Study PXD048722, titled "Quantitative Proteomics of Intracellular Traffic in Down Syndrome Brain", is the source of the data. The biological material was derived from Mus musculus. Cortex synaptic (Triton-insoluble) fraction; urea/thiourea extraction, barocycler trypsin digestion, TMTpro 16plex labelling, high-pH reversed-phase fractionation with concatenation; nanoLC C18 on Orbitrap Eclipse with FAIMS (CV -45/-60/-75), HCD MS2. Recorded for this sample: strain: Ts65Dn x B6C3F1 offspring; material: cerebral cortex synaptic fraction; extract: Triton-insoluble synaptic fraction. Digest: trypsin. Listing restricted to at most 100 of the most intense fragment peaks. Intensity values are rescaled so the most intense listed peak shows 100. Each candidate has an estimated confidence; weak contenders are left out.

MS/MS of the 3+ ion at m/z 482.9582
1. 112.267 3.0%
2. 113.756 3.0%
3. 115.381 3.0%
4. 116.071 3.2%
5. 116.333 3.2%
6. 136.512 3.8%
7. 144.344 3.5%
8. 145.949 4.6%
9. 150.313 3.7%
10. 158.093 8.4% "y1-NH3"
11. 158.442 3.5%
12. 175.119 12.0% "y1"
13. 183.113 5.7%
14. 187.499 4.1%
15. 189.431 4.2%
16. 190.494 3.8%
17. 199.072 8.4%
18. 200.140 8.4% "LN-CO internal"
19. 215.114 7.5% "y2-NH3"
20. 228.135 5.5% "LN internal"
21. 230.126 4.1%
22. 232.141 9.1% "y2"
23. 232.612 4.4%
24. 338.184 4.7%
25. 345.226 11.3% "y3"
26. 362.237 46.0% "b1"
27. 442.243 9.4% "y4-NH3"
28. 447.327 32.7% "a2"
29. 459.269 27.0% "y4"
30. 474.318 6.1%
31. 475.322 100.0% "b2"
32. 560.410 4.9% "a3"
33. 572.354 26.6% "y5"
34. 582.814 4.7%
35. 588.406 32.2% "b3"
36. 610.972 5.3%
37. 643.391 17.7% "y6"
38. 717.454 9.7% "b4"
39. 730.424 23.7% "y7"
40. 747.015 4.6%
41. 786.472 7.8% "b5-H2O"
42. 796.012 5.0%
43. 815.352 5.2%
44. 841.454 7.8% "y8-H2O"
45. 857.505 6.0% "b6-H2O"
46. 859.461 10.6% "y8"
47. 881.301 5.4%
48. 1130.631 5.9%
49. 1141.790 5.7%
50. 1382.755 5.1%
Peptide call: [TMTpro]-GLIESALNLGR (99%)
Molecular formula: C57[13C]7H112N16[15N]2O19 | Calculated mass: 1445.8527 Da | Error: +0.1 ppm | Explained intensity: 77% | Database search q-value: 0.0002 | Order not shown by the fragments: none